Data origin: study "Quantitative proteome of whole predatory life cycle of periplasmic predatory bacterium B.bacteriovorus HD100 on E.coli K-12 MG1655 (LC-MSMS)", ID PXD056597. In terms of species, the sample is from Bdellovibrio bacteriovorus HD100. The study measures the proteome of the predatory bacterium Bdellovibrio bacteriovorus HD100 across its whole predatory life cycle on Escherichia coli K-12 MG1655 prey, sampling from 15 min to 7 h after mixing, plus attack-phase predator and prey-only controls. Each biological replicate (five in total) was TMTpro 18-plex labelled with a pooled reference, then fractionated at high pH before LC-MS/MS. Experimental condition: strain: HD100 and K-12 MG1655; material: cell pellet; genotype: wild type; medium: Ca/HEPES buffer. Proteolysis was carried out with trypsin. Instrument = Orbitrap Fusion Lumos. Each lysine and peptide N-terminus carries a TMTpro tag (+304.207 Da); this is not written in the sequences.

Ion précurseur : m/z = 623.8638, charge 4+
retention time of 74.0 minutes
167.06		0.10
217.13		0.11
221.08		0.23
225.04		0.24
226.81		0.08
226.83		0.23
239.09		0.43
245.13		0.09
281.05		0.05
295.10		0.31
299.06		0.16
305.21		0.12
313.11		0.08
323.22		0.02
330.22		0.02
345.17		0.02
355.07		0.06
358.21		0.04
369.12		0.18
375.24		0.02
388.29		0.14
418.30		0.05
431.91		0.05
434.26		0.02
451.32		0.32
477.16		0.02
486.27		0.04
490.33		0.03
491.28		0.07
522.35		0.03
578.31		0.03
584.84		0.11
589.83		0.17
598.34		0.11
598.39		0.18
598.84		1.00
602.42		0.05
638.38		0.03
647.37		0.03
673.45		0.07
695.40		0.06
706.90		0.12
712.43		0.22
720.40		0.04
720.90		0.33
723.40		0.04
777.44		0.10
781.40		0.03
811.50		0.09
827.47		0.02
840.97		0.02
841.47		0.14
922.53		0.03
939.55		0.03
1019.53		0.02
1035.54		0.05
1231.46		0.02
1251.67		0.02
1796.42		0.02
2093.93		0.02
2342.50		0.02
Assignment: ADSEGKPFIQVNFK [secure]
Modified residues: only the fixed ones; Monoisotopic mass: 2491.4256 Da; Error: +0.2 ppm; Intensity explained: 48%; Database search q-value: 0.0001; From protein: Uncharacterized protein (Bd0871, Q6MPI2); Species: Bdellovibrio bacteriovorus; Measured neutral mass: 2491.426 Da
Interpreted peaks: 598.84: b6^2; 720.90: b8^2; 451.32: y1; 712.43: y3; 598.39: y2; 589.83: b6-H2O^2; 841.47: b10^2; 305.21: tag ion; 217.13: int(PF-CO); 777.44: b9^2; 245.13: int(PF); 811.50: y4; 491.28: b2; 695.40: y3-NH3; 358.21: int(PFI); 486.27: int(PFIQ); 578.31: b3; 939.55: y5; 922.53: y5-NH3; 490.33: int(GK)